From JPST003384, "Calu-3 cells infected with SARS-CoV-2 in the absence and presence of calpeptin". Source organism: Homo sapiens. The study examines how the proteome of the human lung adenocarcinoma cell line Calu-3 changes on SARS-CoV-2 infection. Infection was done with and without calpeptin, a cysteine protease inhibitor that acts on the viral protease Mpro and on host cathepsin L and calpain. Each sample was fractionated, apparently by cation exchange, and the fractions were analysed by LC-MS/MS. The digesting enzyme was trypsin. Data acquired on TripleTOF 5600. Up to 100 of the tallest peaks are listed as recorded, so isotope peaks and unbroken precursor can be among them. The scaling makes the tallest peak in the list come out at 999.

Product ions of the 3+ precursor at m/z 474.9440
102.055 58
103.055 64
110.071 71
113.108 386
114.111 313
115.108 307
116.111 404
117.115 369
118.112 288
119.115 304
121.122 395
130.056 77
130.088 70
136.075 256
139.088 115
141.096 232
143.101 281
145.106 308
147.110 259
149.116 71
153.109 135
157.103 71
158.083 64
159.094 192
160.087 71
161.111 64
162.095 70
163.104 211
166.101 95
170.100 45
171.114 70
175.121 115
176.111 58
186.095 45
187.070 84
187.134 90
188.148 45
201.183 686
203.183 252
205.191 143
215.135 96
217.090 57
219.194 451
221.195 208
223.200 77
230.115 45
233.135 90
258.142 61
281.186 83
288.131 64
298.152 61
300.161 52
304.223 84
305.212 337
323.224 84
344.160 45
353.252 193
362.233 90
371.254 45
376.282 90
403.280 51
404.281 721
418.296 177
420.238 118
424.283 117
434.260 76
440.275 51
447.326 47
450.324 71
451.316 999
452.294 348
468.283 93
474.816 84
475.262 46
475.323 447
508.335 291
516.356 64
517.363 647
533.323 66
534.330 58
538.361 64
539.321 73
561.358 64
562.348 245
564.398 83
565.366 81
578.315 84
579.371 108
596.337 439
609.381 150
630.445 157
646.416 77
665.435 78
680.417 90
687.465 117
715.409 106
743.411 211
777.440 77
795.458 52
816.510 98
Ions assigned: 451.32: y1, 596.34: b3, 116.11: reporter ion, 121.12: reporter ion, 113.11: reporter ion, 117.12: reporter ion, 305.21: intact tag, 114.11: reporter ion, 115.11: reporter ion, 119.12: reporter ion, 118.11: reporter ion, 562.35: y2-NH3, 743.41: b4, 424.28: a1, 579.37: y2, 715.41: a4, 680.42: y3, 578.32: b3-H2O, 539.32: b2
First choice: [iTRAQ8plex]-FSGFTQK[iTRAQ8plex]
How sure: good
Chemical formula: C52[13C]14H103N15[15N]2O17 | Theoretical neutral mass: 1421.8128 Da | Cleavages seen: 5 of 6 | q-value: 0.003 | From protein: Cytochrome c oxidase subunit 7A2-like, mitochondrial (COX7A2L, O14548) | Taxon: Homo sapiens